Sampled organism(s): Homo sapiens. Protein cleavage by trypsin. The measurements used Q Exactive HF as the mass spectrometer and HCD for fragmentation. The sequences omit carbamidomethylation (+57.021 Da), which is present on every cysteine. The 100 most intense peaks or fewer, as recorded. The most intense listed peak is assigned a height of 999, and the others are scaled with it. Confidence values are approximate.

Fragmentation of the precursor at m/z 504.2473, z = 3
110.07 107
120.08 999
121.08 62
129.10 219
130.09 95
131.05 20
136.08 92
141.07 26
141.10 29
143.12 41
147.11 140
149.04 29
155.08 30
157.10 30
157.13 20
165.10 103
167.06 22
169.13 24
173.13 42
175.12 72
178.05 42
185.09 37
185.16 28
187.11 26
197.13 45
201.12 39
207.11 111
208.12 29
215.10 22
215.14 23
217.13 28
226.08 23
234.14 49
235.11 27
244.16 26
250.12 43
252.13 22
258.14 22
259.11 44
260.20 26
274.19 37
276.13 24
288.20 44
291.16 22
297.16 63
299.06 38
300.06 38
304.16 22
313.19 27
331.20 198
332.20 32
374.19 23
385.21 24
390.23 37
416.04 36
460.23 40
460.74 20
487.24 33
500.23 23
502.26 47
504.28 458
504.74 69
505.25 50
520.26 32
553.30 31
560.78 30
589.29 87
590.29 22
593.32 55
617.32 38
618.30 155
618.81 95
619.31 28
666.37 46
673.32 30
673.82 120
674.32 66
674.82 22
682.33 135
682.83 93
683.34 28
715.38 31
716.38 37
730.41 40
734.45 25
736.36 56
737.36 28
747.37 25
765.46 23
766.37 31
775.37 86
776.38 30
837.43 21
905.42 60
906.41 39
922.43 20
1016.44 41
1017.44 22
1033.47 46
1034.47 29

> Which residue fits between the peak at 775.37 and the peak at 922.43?
The gap amounts to 147.06; the matching residue is phenylalanine (F) at residue mass 147.07.

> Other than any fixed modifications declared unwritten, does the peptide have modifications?
None to report.

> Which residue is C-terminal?
Lysine, written K.

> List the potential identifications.
FQDRVEFSGNPSK
Estimated probability: 0.99

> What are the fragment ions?
imm. F at 120.08, y1-H2O at 129.10, y3 at 331.20, y11++ at 618.30, y1 at 147.11, y12++ at 682.33, b12-H2O++ at 673.82, int FS-CO at 207.11, y1-NH3 at 130.09, y11++ isotope at 618.81, y12++ isotope at 682.83, y6 at 589.29, b6 at 775.37, b12-H2O++ isotope at 674.32, imm. F isotope at 121.08, b7-NH3 at 905.42, y7 at 736.36, y2 at 234.14, y5 at 502.26, b2-NH3 at 259.11, b7-NH3 isotope at 906.41, int PS at 185.09, y3 isotope at 332.20, b6 isotope at 776.38, y3-H2O++ at 157.10, y12-H2O++ at 673.32, y10++ at 560.78, int FS-CO isotope at 208.12, y11++ 2nd isotope at 619.31, y12++ 2nd isotope at 683.34, y7 isotope at 737.36, int FS at 235.11, y3-H2O at 313.19, b2 at 276.13, y10+++ at 374.19, y6 isotope at 590.29, b12-H2O++ 2nd isotope at 674.82, b7 at 922.43